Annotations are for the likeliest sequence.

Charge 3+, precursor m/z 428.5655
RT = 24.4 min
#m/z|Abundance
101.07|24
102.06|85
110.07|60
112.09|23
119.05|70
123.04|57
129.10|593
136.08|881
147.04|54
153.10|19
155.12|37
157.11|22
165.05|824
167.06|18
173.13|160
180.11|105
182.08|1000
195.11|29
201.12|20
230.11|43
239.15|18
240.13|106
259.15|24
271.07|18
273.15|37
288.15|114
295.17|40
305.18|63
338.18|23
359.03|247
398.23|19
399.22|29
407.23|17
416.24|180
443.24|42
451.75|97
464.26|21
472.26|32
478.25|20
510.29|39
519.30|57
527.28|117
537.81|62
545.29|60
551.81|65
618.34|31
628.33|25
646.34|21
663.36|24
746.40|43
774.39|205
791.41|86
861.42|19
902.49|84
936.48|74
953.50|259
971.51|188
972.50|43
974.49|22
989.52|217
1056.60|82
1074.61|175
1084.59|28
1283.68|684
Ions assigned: y1 +Y 182.08, y2 +I 295.17, y4 +KS 510.29, b2 +RM 288.15, b3 +K 416.24, b4 +E 545.29, b4²⁺ 273.15, b5 +T 646.34, b6 +Q 774.39, b7 +K 902.49, b7²⁺ 451.75, b8 +S 989.52, b9²⁺ +I 551.81, b3-NH3 399.22, b4-H2O 527.28, b5-H2O 628.33, b7-NH3²⁺ 443.24, b8-H2O 971.51, b8-NH3 972.50, b9-H2O 1084.59, a5 618.34, a6 746.40, precursor 1283.68, internal-SI-CO 173.13, internal-SI 201.12, internal-TQ 230.11, imm(Q) 101.07, imm(E) 102.06, imm(R-NH3) 112.09, imm(Y) 136.08
Proposed peptides:
* RMKETQKSIY - 99%
Mods: none
Formula: C55H94N16O17S
Calculated mass: 1282.6704 Da
Matched intensity: 58%
Source protein: Heat shock protein HSP 90-beta (HSP90AB1, P08238)
Protein's organism: Homo sapiens
Precursor neutral mass: 1282.675 Da

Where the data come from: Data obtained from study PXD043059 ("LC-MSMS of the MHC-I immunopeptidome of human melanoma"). Sample: Homo sapiens. The study maps the MHC class I immunopeptidome of human melanoma to identify tumor antigens for immunotherapy. HLA class I-bound peptides were immunopurified and sequenced by LC-MS/MS, and the peptides were identified against sample-specific databases built from RNA-sequencing. The deposited runs come from several melanoma samples (cell lines or tumor tissues), each injected once or twice, with no treatment groups. Peptides analyzed as is, no protease digest. The instrument used was orbitrap.